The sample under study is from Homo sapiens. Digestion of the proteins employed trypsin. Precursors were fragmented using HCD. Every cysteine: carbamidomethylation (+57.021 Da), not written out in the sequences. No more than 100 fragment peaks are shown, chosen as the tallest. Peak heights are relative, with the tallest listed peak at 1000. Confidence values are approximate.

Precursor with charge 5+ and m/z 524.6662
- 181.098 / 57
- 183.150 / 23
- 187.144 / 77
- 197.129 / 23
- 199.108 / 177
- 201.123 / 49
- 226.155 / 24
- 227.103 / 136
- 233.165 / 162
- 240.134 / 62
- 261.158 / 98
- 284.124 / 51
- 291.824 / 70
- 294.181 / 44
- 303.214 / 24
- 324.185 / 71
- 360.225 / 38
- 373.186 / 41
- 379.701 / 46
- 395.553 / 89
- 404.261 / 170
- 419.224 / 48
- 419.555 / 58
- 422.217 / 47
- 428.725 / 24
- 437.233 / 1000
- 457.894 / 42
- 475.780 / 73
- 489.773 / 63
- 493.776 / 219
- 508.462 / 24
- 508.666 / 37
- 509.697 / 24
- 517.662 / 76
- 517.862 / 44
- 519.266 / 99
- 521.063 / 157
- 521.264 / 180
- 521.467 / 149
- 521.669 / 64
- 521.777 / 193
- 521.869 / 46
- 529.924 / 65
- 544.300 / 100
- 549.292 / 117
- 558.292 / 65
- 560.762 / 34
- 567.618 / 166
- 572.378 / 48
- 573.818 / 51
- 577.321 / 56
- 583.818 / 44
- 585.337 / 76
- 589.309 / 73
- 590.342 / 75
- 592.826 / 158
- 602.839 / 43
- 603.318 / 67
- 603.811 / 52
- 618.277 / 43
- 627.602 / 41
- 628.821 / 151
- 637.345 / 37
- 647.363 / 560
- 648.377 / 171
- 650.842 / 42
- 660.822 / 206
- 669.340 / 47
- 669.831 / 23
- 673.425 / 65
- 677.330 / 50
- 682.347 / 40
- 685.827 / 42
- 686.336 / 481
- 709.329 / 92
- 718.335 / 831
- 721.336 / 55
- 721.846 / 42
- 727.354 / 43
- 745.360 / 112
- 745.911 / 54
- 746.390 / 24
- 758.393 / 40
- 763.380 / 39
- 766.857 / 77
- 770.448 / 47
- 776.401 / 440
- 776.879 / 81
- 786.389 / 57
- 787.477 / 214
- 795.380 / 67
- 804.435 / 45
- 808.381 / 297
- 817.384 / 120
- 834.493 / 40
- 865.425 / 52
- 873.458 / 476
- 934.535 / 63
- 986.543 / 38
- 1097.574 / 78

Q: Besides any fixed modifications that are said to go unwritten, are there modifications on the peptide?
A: Yes, as follows: oxidation on M9.

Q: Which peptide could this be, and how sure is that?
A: SIIRDRGPM(+15.99)YDDPTLPEGWTRK
ID confidence: almost certain, 99%

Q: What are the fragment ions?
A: y2 at 303.21; y3 at 404.26; y4 at 590.34; y5 at 647.36; y5^2+ at 324.19; y6 at 776.40; y7 at 873.46; y7^2+ at 437.23; y7^3+ at 291.82; y8 at 986.54; y8^2+ at 493.78; y9^2+ at 544.30; y10^2+ at 592.83; y10^3+ at 395.55; b2 at 201.12; b5 at 585.34; b9^2+ at 521.78; b11^2+ at 660.82; b12^2+ at 718.34; b13^2+ at 766.86; b14^2+ at 817.38; b18^3+ at 677.33; y6-18 at 758.39; y6-18^2+ at 379.70; y10-18^2+ at 583.82; b12-18^2+ at 709.33; b14-18^2+ at 808.38; precursor-18^5+ at 521.06; precursor-17^5+ at 521.26; internal PT-18 at 181.10; internal PT at 199.11; internal PE at 227.10; internal PEG at 284.12; internal PEGWTR at 727.35; precursor-17^5+ 13C at 521.47; precursor-17^5+ 13C2 at 521.67; precursor-17^5+ 13C3 at 521.87
Another precursor seems to contribute: LFNTVIVNK, 2+, precursor 524.31. Ions: b2 at 261.16; y3 at 360.23; y5 at 572.38; y6 at 673.43; b7 at 787.48; y8 at 934.54